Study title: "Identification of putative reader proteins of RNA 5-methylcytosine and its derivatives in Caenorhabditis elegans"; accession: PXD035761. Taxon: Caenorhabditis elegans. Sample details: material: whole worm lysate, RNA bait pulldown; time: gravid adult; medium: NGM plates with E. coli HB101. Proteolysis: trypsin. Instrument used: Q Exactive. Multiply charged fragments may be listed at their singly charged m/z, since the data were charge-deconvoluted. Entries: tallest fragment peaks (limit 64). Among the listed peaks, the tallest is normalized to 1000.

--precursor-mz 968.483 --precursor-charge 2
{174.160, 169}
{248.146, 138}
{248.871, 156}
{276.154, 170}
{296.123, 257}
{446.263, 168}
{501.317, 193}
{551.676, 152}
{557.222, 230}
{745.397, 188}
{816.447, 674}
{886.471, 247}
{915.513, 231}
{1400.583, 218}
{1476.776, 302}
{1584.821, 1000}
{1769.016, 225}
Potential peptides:
- YSTPDSEQLVAALDAVEK | 0.90
Modifications: none; Theoretical neutral mass: 1934.9473 Da; Share of listed intensity explained: 56%; Species: Caenorhabditis elegans; Measured neutral mass: 1934.951 Da
Peak labels: y(15) 1584.821 | y(8) 816.447 | y(9) 915.513 | int PDSEQ 557.222 | y(7) 745.397 | y(2) 276.154 | y(4) 446.263